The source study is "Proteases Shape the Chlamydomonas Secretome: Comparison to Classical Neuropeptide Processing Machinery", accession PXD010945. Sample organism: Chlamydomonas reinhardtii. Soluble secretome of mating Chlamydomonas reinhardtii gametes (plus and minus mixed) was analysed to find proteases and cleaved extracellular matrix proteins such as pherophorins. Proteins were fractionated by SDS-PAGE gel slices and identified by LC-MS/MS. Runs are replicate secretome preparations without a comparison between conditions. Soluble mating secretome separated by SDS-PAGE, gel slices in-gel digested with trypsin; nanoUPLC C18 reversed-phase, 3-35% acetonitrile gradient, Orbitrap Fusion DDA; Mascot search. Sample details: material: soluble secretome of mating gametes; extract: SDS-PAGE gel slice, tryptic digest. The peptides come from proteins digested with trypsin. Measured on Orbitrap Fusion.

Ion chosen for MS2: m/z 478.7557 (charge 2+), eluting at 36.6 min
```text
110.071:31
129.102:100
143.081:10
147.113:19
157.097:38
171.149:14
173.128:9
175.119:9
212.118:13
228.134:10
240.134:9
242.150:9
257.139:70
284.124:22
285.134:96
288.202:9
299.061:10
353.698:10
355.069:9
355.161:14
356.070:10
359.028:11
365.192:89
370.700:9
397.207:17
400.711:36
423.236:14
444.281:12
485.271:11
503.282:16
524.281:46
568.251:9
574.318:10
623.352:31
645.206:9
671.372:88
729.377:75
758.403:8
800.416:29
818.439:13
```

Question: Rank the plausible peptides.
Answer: GVAPEQLDK
Estimated probability: 98%

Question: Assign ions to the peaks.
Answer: {"147.113": "y1", "503.282": "y4", "729.377": "y6", "365.192": "y6(2+)", "800.416": "y7", "400.711": "y7(2+)", "157.097": "b2", "228.134": "b3", "485.271": "y4-H2O", "129.102": "a2", "242.150": "internal QL", "355.161": "internal PEQ", "397.207": "internal VAPE"}

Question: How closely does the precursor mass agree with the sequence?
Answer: Error -0.6 ppm vs. calculated m/z 478.7560.

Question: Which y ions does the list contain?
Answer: y1, y4, y6 and y7.

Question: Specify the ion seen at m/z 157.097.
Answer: That peak, m/z 157.097, is b2: the first 2 residues (GV), charge 1+.

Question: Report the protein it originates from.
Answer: Galactokinase (CHLRE_17g732300v5, A0A2K3CR25), residues 189 to 197.